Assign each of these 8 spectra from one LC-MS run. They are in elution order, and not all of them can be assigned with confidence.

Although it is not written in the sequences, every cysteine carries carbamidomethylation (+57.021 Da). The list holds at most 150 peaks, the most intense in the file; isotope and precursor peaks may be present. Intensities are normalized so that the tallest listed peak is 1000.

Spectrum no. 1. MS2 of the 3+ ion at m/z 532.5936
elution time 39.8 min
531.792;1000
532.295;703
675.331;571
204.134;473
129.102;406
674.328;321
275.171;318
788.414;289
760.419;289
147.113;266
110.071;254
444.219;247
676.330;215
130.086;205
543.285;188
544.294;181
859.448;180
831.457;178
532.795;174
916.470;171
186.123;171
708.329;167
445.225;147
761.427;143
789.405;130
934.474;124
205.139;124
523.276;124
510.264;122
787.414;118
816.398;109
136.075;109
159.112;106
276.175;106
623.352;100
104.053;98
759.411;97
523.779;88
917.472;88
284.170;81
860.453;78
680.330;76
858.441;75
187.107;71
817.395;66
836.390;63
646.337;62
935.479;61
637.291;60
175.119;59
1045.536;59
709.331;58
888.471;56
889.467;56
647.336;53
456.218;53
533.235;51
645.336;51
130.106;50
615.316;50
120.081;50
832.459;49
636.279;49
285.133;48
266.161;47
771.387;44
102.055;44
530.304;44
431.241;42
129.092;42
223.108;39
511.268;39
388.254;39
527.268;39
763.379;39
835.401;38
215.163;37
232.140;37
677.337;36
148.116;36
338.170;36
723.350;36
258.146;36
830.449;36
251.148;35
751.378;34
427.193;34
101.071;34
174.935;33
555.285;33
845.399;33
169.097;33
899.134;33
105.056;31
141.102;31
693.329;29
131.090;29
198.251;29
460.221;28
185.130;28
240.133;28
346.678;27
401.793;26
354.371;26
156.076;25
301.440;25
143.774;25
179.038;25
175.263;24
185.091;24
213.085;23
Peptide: YRESTAAGNDVFHK at M+1, very strong
PTMs: none
Residues whose order the peaks leave open: Y1-T5
Assigned peaks: 129.102 y1-H2O, 147.113 y1, 110.071 imm. H, 444.219 y8(2+), 130.086 y1-NH3, 708.329 b6, 816.398 y7, 136.075 imm. Y, 284.170 y2, 680.330 a6, 817.395 y7+i, 836.390 b8, 646.337 y5+i, 637.291 b5, 709.331 b6+i, 647.336 y5+2i, 645.336 y5, 130.106 y1-H2O+i, 120.081 imm. F, 266.161 y2-H2O, 102.055 imm. E, 530.304 y4, 431.241 y3, 148.116 y1+i, 131.090 y1-NH3+i

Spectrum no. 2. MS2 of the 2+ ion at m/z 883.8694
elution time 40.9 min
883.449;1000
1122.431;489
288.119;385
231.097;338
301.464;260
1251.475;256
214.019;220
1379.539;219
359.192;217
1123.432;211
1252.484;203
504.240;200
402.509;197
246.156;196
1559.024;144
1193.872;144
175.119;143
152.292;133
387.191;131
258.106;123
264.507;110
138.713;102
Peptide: TEGVQEGSQCADEEAR at M+1, very strong
PTMs: only the fixed ones
Residues whose order the peaks leave open: T1-E2, G7-D12
Assigned peaks: 1122.431 y10, 288.119 b3, 231.097 b2, 1251.475 y11, 1379.539 y12, 359.192 a4, 1123.432 y10+i, 1252.484 y11+i, 504.240 y4, 246.156 y2, 175.119 y1, 387.191 b4, 258.106 int. QE

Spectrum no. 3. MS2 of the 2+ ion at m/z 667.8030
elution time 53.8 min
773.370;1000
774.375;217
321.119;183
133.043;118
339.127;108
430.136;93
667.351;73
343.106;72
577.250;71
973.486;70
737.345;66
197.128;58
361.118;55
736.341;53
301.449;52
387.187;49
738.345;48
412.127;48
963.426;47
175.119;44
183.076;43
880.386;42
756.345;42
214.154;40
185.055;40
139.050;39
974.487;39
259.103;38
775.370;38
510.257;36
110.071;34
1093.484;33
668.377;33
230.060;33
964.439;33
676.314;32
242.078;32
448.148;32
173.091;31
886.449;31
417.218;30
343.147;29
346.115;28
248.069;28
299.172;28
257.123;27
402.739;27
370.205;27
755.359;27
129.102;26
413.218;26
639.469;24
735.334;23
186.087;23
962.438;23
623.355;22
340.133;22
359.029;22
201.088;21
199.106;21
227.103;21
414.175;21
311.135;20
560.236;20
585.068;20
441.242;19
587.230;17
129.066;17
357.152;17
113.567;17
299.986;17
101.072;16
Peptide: EACSIPVCGQGR at M+1, very strong
PTMs: only the fixed ones
Residues whose order the peaks leave open: E1-A2, G9-G11
Assigned peaks: 773.370 y7, 774.375 y7+i, 133.043 imm. C(cam), 430.136 b4-H2O, 343.106 b3-H2O, 577.250 y5, 973.486 y9, 197.128 int. PV, 361.118 b3, 387.187 y7(2+), 175.119 y1, 183.076 b2-H2O, 756.345 y7-NH3, 974.487 y9+i, 230.060 int. CS-H2O, 676.314 y6, 448.148 b4, 173.091 a2, 886.449 y8, 417.218 y4, 346.115 int. CGQ, 248.069 int. CS, 186.087 int. GQ, 201.088 b2, 101.072 imm. Q

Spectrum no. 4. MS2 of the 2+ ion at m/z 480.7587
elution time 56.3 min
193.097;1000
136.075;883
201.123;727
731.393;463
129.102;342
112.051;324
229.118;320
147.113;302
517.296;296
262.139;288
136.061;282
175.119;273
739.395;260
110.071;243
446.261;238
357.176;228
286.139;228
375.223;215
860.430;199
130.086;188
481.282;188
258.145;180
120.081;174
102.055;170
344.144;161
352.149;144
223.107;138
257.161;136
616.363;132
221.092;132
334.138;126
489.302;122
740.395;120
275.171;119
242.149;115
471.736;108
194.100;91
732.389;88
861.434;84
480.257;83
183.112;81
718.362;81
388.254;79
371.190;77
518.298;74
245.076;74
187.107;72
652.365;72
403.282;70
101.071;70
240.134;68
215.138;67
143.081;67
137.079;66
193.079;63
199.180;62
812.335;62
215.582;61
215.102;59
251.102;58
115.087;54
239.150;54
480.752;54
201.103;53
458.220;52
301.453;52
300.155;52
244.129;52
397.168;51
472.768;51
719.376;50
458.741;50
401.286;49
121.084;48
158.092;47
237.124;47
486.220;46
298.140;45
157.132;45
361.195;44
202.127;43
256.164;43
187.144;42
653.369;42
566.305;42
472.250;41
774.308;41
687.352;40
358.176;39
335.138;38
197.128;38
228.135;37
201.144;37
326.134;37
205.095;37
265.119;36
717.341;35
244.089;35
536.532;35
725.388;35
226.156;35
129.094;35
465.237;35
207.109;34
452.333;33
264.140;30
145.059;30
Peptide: VEDVAALDK at M+1, very strong
PTMs: none
Residues whose order the peaks leave open: none
Assigned peaks: 201.123 a2, 731.393 y7, 129.102 y1-H2O, 229.118 b2, 147.113 y1, 517.296 y5, 262.139 y2, 446.261 y4, 357.176 int. DVAA, 286.139 int. DVA, 375.223 y3, 860.430 y8, 130.086 y1-NH3, 102.055 imm. E, 344.144 b3, 616.363 y6, 242.149 int. VAA, 861.434 y8+i, 480.257 prec(2+), 371.190 int. AALD, 518.298 y5+i, 300.155 int. ALD, 244.129 y2-H2O, 202.127 a2+i, 256.164 int. AAL, 358.176 int. DVAA+i, 326.134 b3-H2O

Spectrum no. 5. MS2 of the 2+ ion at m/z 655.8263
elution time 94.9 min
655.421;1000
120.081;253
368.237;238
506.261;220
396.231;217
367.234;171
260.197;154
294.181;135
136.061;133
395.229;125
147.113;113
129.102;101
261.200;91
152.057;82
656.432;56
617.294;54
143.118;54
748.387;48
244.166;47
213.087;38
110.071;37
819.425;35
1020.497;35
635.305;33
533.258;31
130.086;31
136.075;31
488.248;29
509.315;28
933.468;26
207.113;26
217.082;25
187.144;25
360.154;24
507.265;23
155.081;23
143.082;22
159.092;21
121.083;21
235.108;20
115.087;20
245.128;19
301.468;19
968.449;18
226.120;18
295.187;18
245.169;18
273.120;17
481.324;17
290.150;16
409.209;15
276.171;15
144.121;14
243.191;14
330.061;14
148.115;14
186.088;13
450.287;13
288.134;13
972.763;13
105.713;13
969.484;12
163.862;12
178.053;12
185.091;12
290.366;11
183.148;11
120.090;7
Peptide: AAFSNALEPDFK at M+1, very strong
PTMs: none
Residues whose order the peaks leave open: none
Assigned peaks: 120.081 imm. F, 506.261 y4, 294.181 y2, 147.113 y1, 129.102 y1-H2O, 617.294 y5-H2O, 748.387 y6, 819.425 y7, 1020.497 y9, 635.305 y5, 130.086 y1-NH3, 488.248 y4-H2O, 933.468 y8, 360.154 int. PDF, 507.265 y4+i, 143.082 b2, 121.083 imm. F+i, 115.087 a2, 295.187 y2+i, 273.120 int. SNA, 290.150 b3, 409.209 y3, 276.171 y2-H2O, 148.115 y1+i

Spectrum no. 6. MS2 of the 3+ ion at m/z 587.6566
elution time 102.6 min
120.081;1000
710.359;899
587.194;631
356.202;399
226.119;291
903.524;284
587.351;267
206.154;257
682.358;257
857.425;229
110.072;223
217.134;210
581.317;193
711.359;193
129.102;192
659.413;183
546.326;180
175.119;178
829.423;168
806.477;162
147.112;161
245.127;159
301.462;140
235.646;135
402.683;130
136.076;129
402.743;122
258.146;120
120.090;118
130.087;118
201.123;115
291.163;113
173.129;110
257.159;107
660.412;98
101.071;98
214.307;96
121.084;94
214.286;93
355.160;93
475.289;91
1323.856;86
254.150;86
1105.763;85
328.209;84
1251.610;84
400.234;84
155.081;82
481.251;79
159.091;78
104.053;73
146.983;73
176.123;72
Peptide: RAQPQEFPFLASIQK at M+1, very strong
PTMs: none
Residues whose order the peaks leave open: R1-Q3, P4-Q5, S12-Q14
Assigned peaks: 120.081 imm. F, 710.359 b6, 356.202 b3, 226.119 int. QP, 903.524 y8, 857.425 b7, 217.134 int. FP-CO, 581.317 b5, 711.359 b6+i, 129.102 y1-H2O, 659.413 y6, 546.326 y5, 806.477 y7, 147.112 y1, 245.127 int. FP, 258.146 y2-NH3, 130.087 y1-NH3, 201.123 int. SI, 291.163 b5(2+), 173.129 int. SI-CO, 257.159 y2-H2O, 660.412 y6+i, 101.071 imm. Q, 121.084 imm. F+i, 355.160 int. PQE, 475.289 y4, 328.209 a3

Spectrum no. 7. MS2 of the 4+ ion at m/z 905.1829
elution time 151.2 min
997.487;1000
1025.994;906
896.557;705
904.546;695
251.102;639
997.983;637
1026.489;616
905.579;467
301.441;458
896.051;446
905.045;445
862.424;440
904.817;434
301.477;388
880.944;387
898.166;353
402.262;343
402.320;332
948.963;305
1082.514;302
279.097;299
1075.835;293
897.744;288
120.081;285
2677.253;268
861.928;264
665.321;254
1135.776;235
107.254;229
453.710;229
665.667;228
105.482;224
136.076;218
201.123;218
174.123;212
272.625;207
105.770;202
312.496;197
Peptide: DYLGDFIEHYAQLGPSSPEQVAAAAGAEEGGGPRR at M+2, weak
Assigned peaks: 997.487 y21(2+), 1025.994 y22(2+), 251.102 a2, 997.983 y21(2+)+i, 1026.489 y22(2+)+i, 862.424 y18(2+)+i, 948.963 y20(2+), 279.097 b2, 120.081 imm. F, 861.928 y18(2+), 665.321 y21(3+), 136.076 imm. Y

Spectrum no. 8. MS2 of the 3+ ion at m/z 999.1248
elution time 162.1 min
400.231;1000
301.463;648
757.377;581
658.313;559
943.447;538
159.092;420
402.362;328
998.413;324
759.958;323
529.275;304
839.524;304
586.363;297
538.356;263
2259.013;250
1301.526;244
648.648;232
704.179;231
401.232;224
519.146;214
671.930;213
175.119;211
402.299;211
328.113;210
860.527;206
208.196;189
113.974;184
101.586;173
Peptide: GFSWLSPDDVGESESDTLQWVEEPQR at M+2, weak
Assigned peaks: 400.231 y3, 757.377 y6, 658.313 y5, 943.447 y7, 159.092 imm. W, 529.275 y4, 401.232 y3+i, 175.119 y1, 328.113 int. PDD

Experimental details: Organism: Sus scrofa domesticus. Protease for the digest: trypsin. Spectra were recorded on Q Exactive HF using HCD fragmentation.